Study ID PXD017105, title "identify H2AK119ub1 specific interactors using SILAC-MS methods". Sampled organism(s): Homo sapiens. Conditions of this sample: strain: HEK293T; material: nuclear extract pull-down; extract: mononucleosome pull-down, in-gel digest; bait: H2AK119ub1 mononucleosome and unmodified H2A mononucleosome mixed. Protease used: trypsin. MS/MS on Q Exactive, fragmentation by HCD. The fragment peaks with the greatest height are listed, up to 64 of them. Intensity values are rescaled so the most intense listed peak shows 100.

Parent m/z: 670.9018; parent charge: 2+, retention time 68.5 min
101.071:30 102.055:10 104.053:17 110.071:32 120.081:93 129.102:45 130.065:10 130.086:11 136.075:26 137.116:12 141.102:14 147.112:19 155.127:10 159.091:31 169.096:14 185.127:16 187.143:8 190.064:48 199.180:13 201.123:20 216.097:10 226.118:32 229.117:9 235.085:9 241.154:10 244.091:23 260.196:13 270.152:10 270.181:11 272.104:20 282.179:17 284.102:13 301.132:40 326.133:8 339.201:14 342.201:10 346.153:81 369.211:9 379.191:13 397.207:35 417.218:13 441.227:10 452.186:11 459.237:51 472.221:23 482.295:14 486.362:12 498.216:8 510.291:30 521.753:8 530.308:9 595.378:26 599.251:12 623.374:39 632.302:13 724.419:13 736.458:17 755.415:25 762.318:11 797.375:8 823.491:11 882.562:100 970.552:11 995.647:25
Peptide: (+57.02)-C(+57.02)KIPALDLLIK
Certainty: 0.55
Alternative assignments: C(+57.02)K(+57.02)IPALDLLIK (0.15)
These differ only in where the modification sits.
Labelled peaks (top candidate): 147.112 -> y1, 260.196 -> y2, 486.362 -> y4, 882.562 -> y8, 995.647 -> y9, 346.153 -> b2, 459.237 -> b3, 129.102 -> y1-H2O, 130.086 -> y1-NH3, 441.227 -> b3-H2O, 190.064 -> a1, 282.179 -> internal IPA, 342.201 -> internal LDL, 397.207 -> internal PALD, 510.291 -> internal PALDL, 623.374 -> internal PALDLL